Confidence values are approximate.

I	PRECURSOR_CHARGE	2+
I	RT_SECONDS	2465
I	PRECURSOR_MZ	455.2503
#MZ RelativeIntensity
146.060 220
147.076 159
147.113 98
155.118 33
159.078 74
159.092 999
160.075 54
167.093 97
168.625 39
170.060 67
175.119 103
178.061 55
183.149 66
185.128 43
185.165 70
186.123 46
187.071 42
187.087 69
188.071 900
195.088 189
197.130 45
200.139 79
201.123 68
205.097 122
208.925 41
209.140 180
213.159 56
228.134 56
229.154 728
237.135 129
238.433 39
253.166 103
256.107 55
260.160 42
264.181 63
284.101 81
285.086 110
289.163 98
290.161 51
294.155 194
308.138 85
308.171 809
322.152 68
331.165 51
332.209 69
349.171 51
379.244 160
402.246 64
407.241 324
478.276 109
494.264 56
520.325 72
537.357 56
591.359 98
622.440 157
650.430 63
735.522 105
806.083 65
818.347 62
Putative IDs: {"IGHVLANW": "very strong"}
Molecular formula: C43H64N12O10
Precursor mass error: -0.9 ppm
Share of listed intensity explained: 35%
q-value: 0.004
From protein: Fatty acid synthase subunit beta (MMYC01_208574, A0A175W241)
Protein positions: 2064-2071
Measured neutral mass: 908.486 Da
Termini: one end was not made by the enzyme
Order taken from the database: I1-H3
Matched peaks:
159.09 → imm W
187.09 → y1-H2O+
205.10 → y1+
290.16 → b3-H2O+
294.16 → int GHV
308.17 → b3+
379.24 → a4+
407.24 → b4+
520.33 → b5+
591.36 → b6+

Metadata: This sample is of Madurella mycetomatis origin. Mycelia grown 7 days in iron-deplete medium, ground in liquid nitrogen, SDS lysis, FASP tryptic digest; 250 ng peptides on Dionex RSLCnano with Q Exactive, 2 h 13 min gradient, Top15 DDA; Proteome Discoverer search. The sample: strain: MM55; material: mycelia; treatment: iron limitation; time: 7 days; medium: iron-deplete yeast nitrogen base with glucose and glutamine, pH 6.5; extract: SDS lysate, FASP tryptic digest. The digest was prepared with trypsin. Precursors were fragmented using HCD; instrument: Q Exactive.